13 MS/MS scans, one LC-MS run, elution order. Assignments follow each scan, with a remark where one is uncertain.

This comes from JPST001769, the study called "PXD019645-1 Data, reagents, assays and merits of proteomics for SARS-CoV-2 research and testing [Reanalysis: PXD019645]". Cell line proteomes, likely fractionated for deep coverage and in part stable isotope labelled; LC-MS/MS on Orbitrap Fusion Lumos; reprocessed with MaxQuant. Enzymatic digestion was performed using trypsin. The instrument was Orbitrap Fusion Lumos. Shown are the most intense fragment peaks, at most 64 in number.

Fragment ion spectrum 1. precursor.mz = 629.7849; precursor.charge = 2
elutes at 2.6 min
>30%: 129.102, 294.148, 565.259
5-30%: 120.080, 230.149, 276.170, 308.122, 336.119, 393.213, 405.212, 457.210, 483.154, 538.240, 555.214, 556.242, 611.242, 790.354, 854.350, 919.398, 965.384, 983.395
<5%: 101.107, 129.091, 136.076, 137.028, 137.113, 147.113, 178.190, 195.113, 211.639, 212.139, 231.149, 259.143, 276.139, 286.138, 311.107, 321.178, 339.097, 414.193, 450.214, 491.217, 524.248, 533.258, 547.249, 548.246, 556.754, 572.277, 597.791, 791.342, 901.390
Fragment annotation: 101.107 -> imm. K, 120.080 -> imm. F, 129.102 -> y1-H2O, 147.113 -> y1, 259.143 -> b2-NH3, 276.170 -> b2, 321.178 -> y3, 405.212 -> b3, 450.214 -> y4, 524.248 -> y10-CH4SO^2+, 533.258 -> y5-CH4SO, 547.249 -> y10-H2O^2+, 556.242 -> y10^2+, 790.354 -> y8-CH4SO, 791.342 -> b7-H2O, 854.350 -> y8, 919.398 -> y9-CH4SO, 965.384 -> y9-H2O, 983.395 -> y9
Candidate sequences:
1. FKEGAEM(ox)ESSK, very strong

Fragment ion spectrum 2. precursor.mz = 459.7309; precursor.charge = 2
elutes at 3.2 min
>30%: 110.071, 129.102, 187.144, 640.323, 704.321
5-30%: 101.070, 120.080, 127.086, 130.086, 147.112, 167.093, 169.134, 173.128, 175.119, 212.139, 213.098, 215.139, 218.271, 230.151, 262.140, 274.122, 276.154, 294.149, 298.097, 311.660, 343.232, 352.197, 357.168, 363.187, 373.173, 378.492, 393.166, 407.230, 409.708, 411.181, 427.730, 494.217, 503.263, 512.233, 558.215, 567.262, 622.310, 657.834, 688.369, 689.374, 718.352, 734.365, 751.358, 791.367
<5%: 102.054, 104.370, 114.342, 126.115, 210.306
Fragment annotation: 110.071 -> imm. H, 129.102 -> y1-H2O, 130.086 -> y1-NH3, 147.112 -> y1, 187.144 -> a2, 215.139 -> b2, 230.151 -> y2-CH4SO, 274.122 -> int C(cam)L, 294.149 -> y2, 298.097 -> int HC(cam), 343.232 -> y3-CH4SO, 352.197 -> b3, 407.230 -> y3, 411.181 -> int LHC(cam), 427.730 -> precursor-CH4SO^2+, 494.217 -> b4-H2O, 503.263 -> y4-CH4SO, 512.233 -> b4, 558.215 -> int HC(cam)LM(ox), 567.262 -> y4, 640.323 -> y5-CH4SO, 704.321 -> y5
Candidate sequences:
1. TLHC(cam)LM(ox)K, very strong

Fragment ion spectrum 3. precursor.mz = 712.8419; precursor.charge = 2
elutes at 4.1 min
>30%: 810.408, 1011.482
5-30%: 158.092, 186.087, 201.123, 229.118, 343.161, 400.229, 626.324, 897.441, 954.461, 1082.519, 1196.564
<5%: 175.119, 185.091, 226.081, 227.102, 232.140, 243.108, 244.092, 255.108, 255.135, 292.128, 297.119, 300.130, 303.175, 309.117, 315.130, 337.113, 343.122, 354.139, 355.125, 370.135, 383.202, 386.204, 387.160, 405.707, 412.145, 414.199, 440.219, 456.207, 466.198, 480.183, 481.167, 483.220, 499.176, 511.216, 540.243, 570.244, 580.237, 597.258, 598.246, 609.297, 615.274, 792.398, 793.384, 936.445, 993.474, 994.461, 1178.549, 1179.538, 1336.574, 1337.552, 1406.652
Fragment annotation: 158.092 -> y1-NH3, 175.119 -> y1, 185.091 -> int SP, 186.087 -> int NA, 201.123 -> a2, 226.081 -> int EN-H2O, 227.102 -> int PE, 229.118 -> b2, 232.140 -> y2, 243.108 -> int NAG, 244.092 -> int EN, 297.119 -> int ENA-H2O, 300.130 -> int NAGG, 303.175 -> y3, 315.130 -> int ENA, 343.161 -> b3, 383.202 -> y4-NH3, 386.204 -> a4, 400.229 -> y4, 405.707 -> y8^2+, 414.199 -> b4, 440.219 -> y9-H2O^2+, 511.216 -> b6-NH3, 597.258 -> b7-H2O, 598.246 -> b7-NH3, 609.297 -> y6-NH3, 615.274 -> b7, 626.324 -> y6, 792.398 -> y8-H2O, 793.384 -> y8-NH3, 810.408 -> y8, 897.441 -> y9, 936.445 -> y10-H2O, 954.461 -> y10, 993.474 -> y11-H2O, 994.461 -> y11-NH3, 1011.482 -> y11, 1082.519 -> y12, 1178.549 -> y13-H2O, 1179.538 -> y13-NH3, 1196.564 -> y13
Candidate sequences:
1. VENAGGSPSPEPAGR, very strong

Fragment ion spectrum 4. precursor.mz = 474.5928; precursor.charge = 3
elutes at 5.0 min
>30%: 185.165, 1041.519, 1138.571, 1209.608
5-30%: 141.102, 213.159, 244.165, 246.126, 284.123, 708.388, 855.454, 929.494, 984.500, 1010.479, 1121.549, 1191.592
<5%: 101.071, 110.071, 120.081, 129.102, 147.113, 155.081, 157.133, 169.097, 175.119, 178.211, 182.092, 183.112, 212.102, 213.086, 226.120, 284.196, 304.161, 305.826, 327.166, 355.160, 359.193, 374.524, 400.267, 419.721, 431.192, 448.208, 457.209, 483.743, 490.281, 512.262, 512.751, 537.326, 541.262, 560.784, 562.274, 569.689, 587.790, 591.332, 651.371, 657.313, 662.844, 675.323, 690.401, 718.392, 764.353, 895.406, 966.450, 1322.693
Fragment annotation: 110.071 -> imm. H, 120.081 -> imm. F, 129.102 -> y1-H2O, 141.102 -> int AP-CO, 147.113 -> y1, 155.081 -> int PG, 169.097 -> int AP, 185.165 -> a2, 213.159 -> b2, 226.120 -> int APG, 244.165 -> y2, 284.123 -> int PGE, 284.196 -> b3, 355.160 -> int APGE, 400.267 -> y3, 419.721 -> y7-NH3^2+, 431.192 -> int PGEF, 483.743 -> y8-H2O^2+, 512.262 -> y9-H2O^2+, 512.751 -> y9-NH3^2+, 537.326 -> y4, 560.784 -> y10-H2O^2+, 651.371 -> y5, 708.388 -> y6, 855.454 -> y7, 984.500 -> y8, 1041.519 -> y9, 1121.549 -> y10-NH3, 1138.571 -> y10, 1191.592 -> y11-H2O, 1209.608 -> y11, 1322.693 -> y12
Candidate sequences:
1. VLAPGEFGNHRPK, very strong

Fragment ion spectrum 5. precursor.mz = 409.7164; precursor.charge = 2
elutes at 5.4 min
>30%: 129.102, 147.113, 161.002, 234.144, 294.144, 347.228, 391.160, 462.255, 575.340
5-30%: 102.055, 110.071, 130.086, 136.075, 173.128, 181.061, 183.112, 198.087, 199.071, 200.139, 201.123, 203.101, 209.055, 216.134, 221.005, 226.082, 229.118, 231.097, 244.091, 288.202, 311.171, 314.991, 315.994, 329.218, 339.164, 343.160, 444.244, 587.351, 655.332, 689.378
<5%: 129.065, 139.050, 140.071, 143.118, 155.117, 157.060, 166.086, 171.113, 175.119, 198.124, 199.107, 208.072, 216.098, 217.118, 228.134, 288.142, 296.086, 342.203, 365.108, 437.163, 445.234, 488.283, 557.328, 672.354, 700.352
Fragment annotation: 102.055 -> a1, 129.102 -> y1-H2O, 130.086 -> y1-NH3, 147.113 -> y1, 173.128 -> int LS-CO, 183.112 -> int LS-H2O, 200.139 -> int NI-CO, 201.123 -> int LS, 216.098 -> a2, 216.134 -> y2-H2O, 217.118 -> y2-NH3, 226.082 -> b2-H2O, 228.134 -> int NI, 229.118 -> int ID, 234.144 -> y2, 244.091 -> b2, 329.218 -> y3-H2O, 339.164 -> b3-H2O, 342.203 -> int IDL, 343.160 -> int NID, 347.228 -> y3, 444.244 -> y4-H2O, 462.255 -> y4, 557.328 -> y5-H2O, 575.340 -> y5, 672.354 -> y6-NH3, 689.378 -> y6
Candidate sequences:
1. ENIDLSK, weak
2. ENLDLSK, weak
3. ENLDISK, very weak

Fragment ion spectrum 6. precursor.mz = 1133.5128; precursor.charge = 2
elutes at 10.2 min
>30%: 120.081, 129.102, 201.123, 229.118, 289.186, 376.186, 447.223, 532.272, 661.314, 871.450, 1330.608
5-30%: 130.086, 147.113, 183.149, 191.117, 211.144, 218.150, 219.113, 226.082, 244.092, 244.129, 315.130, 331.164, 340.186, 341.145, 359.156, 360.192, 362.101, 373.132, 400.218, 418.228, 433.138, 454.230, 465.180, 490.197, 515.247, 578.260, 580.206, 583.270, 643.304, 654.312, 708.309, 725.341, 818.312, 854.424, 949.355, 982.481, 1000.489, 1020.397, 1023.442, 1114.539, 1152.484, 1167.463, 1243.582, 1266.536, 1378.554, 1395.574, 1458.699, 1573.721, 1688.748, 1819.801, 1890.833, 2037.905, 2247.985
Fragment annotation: 120.081 -> imm. F, 129.102 -> y1-H2O, 130.086 -> y1-NH3, 147.113 -> y1, 183.149 -> int PI-CO, 191.117 -> int FA-CO, 201.123 -> a2, 211.144 -> int PI, 218.150 -> y2, 219.113 -> int FA, 226.082 -> int EN-H2O, 229.118 -> b2, 244.092 -> int EN, 244.129 -> int DK, 289.186 -> y3, 315.130 -> int NEA, 340.186 -> int EPI, 341.145 -> int NEP, 359.156 -> int DDK, 362.101 -> int MDD, 373.132 -> int ENE, 376.186 -> b3, 400.218 -> y4-H2O, 418.228 -> y4, 433.138 -> int AMDD, 447.223 -> b4, 454.230 -> int NEPI, 465.180 -> int FAMD, 490.197 -> int MDDK, 515.247 -> y5-NH3, 532.272 -> y5, 578.260 -> b5, 583.270 -> int PIENE, 643.304 -> y6-H2O, 654.312 -> int PIENEA, 661.314 -> y6, 854.424 -> y8-NH3, 871.450 -> y8, 982.481 -> y9-H2O, 1000.489 -> y9, 1023.442 -> b9, 1114.539 -> y10, 1152.484 -> b10, 1243.582 -> y11, 1266.536 -> b11, 1330.608 -> y12, 1378.554 -> b12-NH3, 1395.574 -> b12, 1458.699 -> y13, 1573.721 -> y14, 1688.748 -> y15, 1819.801 -> y16, 1890.833 -> y17, 2037.905 -> y18
Candidate sequences:
1. DIFAMDDKSENEPIENEAAK, very strong

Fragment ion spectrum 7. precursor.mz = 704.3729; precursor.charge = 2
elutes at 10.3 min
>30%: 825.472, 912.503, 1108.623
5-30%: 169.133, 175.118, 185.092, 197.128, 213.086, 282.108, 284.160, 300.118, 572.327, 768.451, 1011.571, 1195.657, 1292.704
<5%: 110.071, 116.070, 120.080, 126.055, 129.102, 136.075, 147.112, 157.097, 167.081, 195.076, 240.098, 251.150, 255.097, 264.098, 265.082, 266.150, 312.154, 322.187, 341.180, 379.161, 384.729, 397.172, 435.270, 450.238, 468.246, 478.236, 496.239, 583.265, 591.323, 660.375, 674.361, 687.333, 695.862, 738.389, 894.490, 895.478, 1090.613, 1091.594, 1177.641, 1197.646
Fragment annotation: 110.071 -> imm. H, 120.080 -> imm. F, 169.133 -> int PV-CO, 175.118 -> y1, 185.092 -> a2, 195.076 -> b2-H2O, 197.128 -> int PV, 213.086 -> b2, 251.150 -> int HL, 266.150 -> int SPV-H2O, 282.108 -> b3-H2O, 284.160 -> int SPV, 300.118 -> b3, 322.187 -> y2, 341.180 -> int PVSG, 379.161 -> b4-H2O, 384.729 -> y6^2+, 397.172 -> b4, 435.270 -> y3, 468.246 -> a5, 496.239 -> b5, 572.327 -> y4, 583.265 -> b6, 695.862 -> precursor-NH3^2+, 768.451 -> y6, 825.472 -> y7, 894.490 -> y8-H2O, 895.478 -> y8-NH3, 912.503 -> y8, 1011.571 -> y9, 1090.613 -> y10-H2O, 1091.594 -> y10-NH3, 1108.623 -> y10, 1177.641 -> y11-H2O, 1195.657 -> y11, 1292.704 -> y12
Candidate sequences:
1. DPSPVSGPVHLFR, very strong

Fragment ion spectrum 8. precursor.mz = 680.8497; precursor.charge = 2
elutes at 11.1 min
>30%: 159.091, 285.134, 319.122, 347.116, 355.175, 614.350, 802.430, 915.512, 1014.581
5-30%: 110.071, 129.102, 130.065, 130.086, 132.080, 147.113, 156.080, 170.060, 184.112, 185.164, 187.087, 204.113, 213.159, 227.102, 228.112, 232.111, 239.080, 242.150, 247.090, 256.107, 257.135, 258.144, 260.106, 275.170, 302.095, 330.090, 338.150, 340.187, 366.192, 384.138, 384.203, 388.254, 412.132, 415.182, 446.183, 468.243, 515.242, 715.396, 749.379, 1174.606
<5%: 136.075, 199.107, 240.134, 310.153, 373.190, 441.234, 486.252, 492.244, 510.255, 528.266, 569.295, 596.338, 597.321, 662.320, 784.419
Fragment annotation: 129.102 -> y1-H2O, 130.086 -> y1-NH3, 147.113 -> y1, 159.091 -> imm. W, 185.164 -> int VL-CO, 199.107 -> int TP, 213.159 -> int VL, 227.102 -> int PE, 232.111 -> int C(cam)V-CO, 242.150 -> int IQ, 258.144 -> y2-NH3, 260.106 -> int C(cam)V, 275.170 -> y2, 319.122 -> a2, 340.187 -> int PEI, 347.116 -> b2, 373.190 -> int C(cam)VL, 388.254 -> y3, 415.182 -> int STPE, 441.234 -> int TPEI, 446.183 -> b3, 468.243 -> int PEIQ, 596.338 -> y5-H2O, 597.321 -> y5-NH3, 614.350 -> y5, 715.396 -> y6, 784.419 -> y7-H2O, 802.430 -> y7, 915.512 -> y8, 1014.581 -> y9, 1174.606 -> y10
Candidate sequences:
1. WC(cam)VLSTPEIQK, very strong

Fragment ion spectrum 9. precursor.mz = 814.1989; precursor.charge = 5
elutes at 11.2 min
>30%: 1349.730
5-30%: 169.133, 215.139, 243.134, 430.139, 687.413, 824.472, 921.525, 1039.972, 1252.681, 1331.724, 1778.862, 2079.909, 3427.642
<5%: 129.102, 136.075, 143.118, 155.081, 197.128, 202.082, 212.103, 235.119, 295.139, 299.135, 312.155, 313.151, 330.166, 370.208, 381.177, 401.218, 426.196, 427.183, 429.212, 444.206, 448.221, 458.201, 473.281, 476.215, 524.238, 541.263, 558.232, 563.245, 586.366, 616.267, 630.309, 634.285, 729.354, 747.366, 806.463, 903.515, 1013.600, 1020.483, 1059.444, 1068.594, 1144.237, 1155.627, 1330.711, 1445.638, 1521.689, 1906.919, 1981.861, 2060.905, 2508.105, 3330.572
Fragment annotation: 136.075 -> imm. Y, 155.081 -> int PG, 169.133 -> int PV-CO, 197.128 -> int PV, 202.082 -> int SN, 212.103 -> int NP, 215.139 -> a2, 235.119 -> int PH, 243.134 -> b2, 299.135 -> int SNP, 312.155 -> b3-H2O, 313.151 -> int PGGT, 330.166 -> b3, 426.196 -> b4-H2O, 427.183 -> b4-NH3, 429.212 -> int PPSF, 430.139 -> int PC(cam)GD, 444.206 -> b4, 473.281 -> y4, 476.215 -> int PGGTY, 524.238 -> b5-NH3, 541.263 -> b5, 563.245 -> int PGGTYS, 586.366 -> y5, 687.413 -> y6, 806.463 -> y7-H2O, 824.472 -> y7, 903.515 -> y8-H2O, 921.525 -> y8, 1068.594 -> y9, 1155.627 -> y10, 1252.681 -> y11, 1331.724 -> y12-H2O, 1349.730 -> y12, 1778.862 -> y16, 3330.572 -> y30, 3427.642 -> y31
Candidate sequences:
1. IESNPVPGGTYSALC(cam)IKDEEKPC(cam)GDPPSFPHTILQGR, strong

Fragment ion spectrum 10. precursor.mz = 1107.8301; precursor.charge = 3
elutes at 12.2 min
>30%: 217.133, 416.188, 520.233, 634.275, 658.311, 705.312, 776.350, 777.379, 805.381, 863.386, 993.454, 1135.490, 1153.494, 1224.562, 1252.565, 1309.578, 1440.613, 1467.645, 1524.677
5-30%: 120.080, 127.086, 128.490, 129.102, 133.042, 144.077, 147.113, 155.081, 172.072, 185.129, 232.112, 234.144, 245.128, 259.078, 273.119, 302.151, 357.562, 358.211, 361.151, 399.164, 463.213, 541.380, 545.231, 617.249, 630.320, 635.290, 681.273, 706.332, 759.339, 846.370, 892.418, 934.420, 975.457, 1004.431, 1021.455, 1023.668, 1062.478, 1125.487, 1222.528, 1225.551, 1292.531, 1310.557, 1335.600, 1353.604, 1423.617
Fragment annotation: 120.080 -> imm. F, 127.086 -> int GP-CO, 129.102 -> y1-H2O, 133.042 -> imm. C(cam), 144.077 -> int NG-CO, 147.113 -> y1, 155.081 -> int GP, 172.072 -> int NG, 217.133 -> int PF-CO, 232.112 -> y4^2+, 234.144 -> y2, 245.128 -> int PF, 273.119 -> b5^2+, 302.151 -> int GPF, 358.211 -> int PFI, 361.151 -> int TC(cam)V, 399.164 -> b4-NH3, 416.188 -> b4, 463.213 -> y4, 520.233 -> y5, 545.231 -> b5, 617.249 -> y6-NH3, 630.320 -> a6, 634.275 -> y6, 658.311 -> b6, 705.312 -> y7, 759.339 -> y8-NH3, 776.350 -> y8, 805.381 -> b7, 846.370 -> y9-NH3, 863.386 -> y9, 892.418 -> b8, 934.420 -> y10, 975.457 -> b9-H2O, 993.454 -> b9, 1004.431 -> y11-NH3, 1021.455 -> y11, 1135.490 -> y12, 1153.494 -> b10, 1222.528 -> y13, 1224.562 -> a11, 1252.565 -> b11, 1292.531 -> y14-NH3, 1309.578 -> y14, 1335.600 -> b12-H2O, 1353.604 -> b12, 1440.613 -> y15, 1467.645 -> b13, 1524.677 -> b14
Candidate sequences:
1. RGSDELFSTC(cam)VTNGPFIMSSNSASAANGNDSK, very strong

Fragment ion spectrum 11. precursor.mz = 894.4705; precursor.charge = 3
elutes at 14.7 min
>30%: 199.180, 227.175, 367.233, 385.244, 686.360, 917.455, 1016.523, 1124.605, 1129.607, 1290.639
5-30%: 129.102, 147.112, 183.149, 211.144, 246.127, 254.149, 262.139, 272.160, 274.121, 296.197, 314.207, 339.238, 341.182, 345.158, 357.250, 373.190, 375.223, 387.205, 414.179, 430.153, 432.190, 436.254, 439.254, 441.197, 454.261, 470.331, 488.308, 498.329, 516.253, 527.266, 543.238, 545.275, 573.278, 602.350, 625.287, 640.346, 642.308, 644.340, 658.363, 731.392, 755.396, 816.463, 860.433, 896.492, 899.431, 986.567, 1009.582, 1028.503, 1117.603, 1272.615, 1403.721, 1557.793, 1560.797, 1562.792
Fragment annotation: 129.102 -> y1-H2O, 147.112 -> y1, 516.253 -> b4, 573.278 -> b5, 658.363 -> a6, 686.360 -> b6, 816.463 -> y7, 896.492 -> b8, 986.567 -> y9, 1009.582 -> b9, 1117.603 -> y10, 1124.605 -> b10, 1557.793 -> y14
Candidate sequences:
1. RFPDGIPLLDPIDDMGIQDQGLKK, strong

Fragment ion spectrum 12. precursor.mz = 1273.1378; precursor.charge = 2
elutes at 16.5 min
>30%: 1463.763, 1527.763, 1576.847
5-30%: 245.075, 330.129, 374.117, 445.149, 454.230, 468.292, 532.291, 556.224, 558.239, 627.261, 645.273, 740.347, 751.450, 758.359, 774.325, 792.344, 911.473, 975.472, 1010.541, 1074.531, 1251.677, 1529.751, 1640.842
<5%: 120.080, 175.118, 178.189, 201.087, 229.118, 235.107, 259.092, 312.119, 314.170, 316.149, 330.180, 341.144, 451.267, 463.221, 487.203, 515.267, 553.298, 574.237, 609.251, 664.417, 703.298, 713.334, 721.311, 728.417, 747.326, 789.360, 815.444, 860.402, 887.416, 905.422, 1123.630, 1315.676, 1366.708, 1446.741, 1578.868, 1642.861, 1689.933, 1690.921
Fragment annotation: 120.080 -> imm. F, 175.118 -> y1, 235.107 -> b2, 312.119 -> int EEA-H2O, 314.170 -> int EAI, 316.149 -> int SLD, 330.129 -> int EEA, 330.180 -> b3-H2O, 341.144 -> int PDQ, 374.117 -> int DEE, 454.230 -> int LPDQ, 463.221 -> b4, 468.292 -> y4-CH4SO, 487.203 -> int LDEE, 515.267 -> y4-NH3, 532.291 -> y4, 553.298 -> int PDQIV, 664.417 -> y6-CH4SO, 703.298 -> b6-H2O, 721.311 -> b6, 728.417 -> y6, 751.450 -> y7-CH4SO, 774.325 -> b7-H2O, 792.344 -> b7, 815.444 -> y7, 887.416 -> b8-H2O, 905.422 -> b8, 911.473 -> y8-CH4SO, 975.472 -> y8, 1010.541 -> y9-CH4SO, 1074.531 -> y9, 1123.630 -> y10-CH4SO, 1251.677 -> y11-CH4SO, 1315.676 -> y11, 1366.708 -> y12-CH4SO, 1463.763 -> y13-CH4SO, 1527.763 -> y13, 1576.847 -> y14-CH4SO, 1640.842 -> y14, 1689.933 -> y15-CH4SO
Candidate sequences:
1. FSLDEEAILPDQIVC(cam)SPVPM(ox)LR, very strong

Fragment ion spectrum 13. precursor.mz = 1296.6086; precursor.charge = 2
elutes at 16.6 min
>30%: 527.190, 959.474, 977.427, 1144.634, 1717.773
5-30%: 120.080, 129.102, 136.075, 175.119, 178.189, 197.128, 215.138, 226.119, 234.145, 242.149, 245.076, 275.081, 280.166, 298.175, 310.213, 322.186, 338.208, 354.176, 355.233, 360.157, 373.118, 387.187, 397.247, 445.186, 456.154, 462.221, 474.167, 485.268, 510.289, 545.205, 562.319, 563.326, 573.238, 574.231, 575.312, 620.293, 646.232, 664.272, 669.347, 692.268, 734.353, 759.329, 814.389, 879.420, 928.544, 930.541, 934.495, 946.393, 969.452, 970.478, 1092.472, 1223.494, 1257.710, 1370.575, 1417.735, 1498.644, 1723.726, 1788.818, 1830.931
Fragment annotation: 120.080 -> imm. F, 136.075 -> imm. Y, 175.119 -> y1, 242.149 -> b2, 322.186 -> y2, 338.208 -> b3-NH3, 354.176 -> int PQQ, 355.233 -> b3, 977.427 -> y7, 1092.472 -> y8, 1223.494 -> y9, 1370.575 -> y10, 1498.644 -> y11, 1723.726 -> y13
Candidate sequences:
1. QLLLASENPQQFMDYFSEEFR, very strong